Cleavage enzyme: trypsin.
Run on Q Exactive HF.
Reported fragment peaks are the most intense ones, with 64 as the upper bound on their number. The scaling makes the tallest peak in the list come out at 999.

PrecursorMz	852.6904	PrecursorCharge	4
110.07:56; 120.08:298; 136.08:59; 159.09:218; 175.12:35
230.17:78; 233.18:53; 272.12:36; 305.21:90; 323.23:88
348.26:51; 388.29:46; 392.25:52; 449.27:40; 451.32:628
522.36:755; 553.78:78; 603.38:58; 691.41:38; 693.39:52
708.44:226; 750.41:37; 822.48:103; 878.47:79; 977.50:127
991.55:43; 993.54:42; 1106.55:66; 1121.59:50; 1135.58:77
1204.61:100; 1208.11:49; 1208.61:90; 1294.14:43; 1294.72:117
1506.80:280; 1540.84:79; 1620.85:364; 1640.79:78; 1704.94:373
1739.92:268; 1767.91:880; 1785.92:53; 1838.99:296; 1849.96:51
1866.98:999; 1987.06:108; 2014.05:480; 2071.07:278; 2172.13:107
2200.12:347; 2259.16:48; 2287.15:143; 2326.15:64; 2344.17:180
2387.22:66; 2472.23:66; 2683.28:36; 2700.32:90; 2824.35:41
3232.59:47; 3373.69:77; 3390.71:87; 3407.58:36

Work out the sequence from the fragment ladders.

In neutral form, the 4+ precursor at m/z 852.6904 has a mass of 3406.732 Da.

y ions, from the C-terminus, starting at water plus a proton (19.018):
y1 451.32: +432.30 = K(+304.21)
y2 522.36: +71.04 = A
y3 708.44: +186.08 = W
y4 822.48: +114.04 = N
y6 993.54: +171.06 = a mass that would fit G + N
From the end of the y ladder to the whole peptide (MH+): 2414.20 = an unread stretch

b ions: N-terminus first, starting mass one proton (1.007):
b1 392.25: +391.24 = S with the terminal +304.21
b2 449.27: +57.02 = G
b4 693.39: +244.12 = a mass that would fit F + P, or L/I + M
b5 750.41: +57.02 = G
b6 878.47: +128.06 = Q
b7 991.55: +113.08 = L/I
b9 1294.72: +303.17 = a mass that would fit F + R
b11 1506.80: +212.08 = a mass that would fit D + P
b12 1620.85: +114.05 = N
b13 1767.91: +147.06 = F
b14 1866.98: +99.07 = V
b15 2014.05: +147.07 = F
b16 2071.07: +57.02 = G
b17 2200.12: +129.05 = a gap consistent with E
b18 2287.15: +87.03 = S
b19 2344.17: +57.02 = G
b(n) 2472.23: +128.06 = a mass that would fit Q, or A + G
b(n) 2700.32: +228.09 = a mass that would fit M + P, or N + N
Spacing between the final b ion and MH+ minus water: 689.41 = an unread stretch

b 2344.17 plus y 993.54 differs from the neutral mass plus two protons by 71.04 = A
b 2472.23 plus y 993.54 differs from the neutral mass plus two protons by 57.02 = G
b 2472.23 plus y 822.48 differs from the neutral mass plus two protons by 114.04 = N

Sequence with mass gaps: (tmtpro)-SG(244.12 Da)GQL(303.17 Da)(212.08 Da)NFVFG(129.05 Da)SGAGNNWAK(tmtpro). L is written for L/I.

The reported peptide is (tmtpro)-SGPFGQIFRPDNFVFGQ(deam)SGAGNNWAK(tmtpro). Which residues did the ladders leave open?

Gap 244.12 -> PF (244.121)
Gap 303.17 -> FR (303.170)
Gap 212.08 -> PD (212.080)
Gap 129.05 -> Q(deam) (129.043)
Peptide mass: 3406.734 Da (calculated).

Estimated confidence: 95%
Matched peaks:
1866.98 b14
1767.91 b13
522.36 y2
451.32 y1
2014.05 b15
1620.85 b12
2200.12 b17
120.08 immonium F
1838.99 a14
1506.80 b11
2071.07 b16
1739.92 a13
708.44 y3
159.09 immonium W
2344.17 b19
2287.15 b18
1294.72 b9
2172.13 a17
822.48 y4
1208.61 b20²⁺+i
2700.32 b23
305.21 cleaved tag
878.47 b6
1135.58 y18²⁺
2472.23 b21
2326.15 b19-H2O
693.39 b4
392.25 b1
1849.96 b14-NH3
1208.11 b20²⁺
2259.16 a18
991.55 b7
993.54 y6
449.27 b2
691.41 y3-NH3
750.41 b5
2683.28 b23-NH3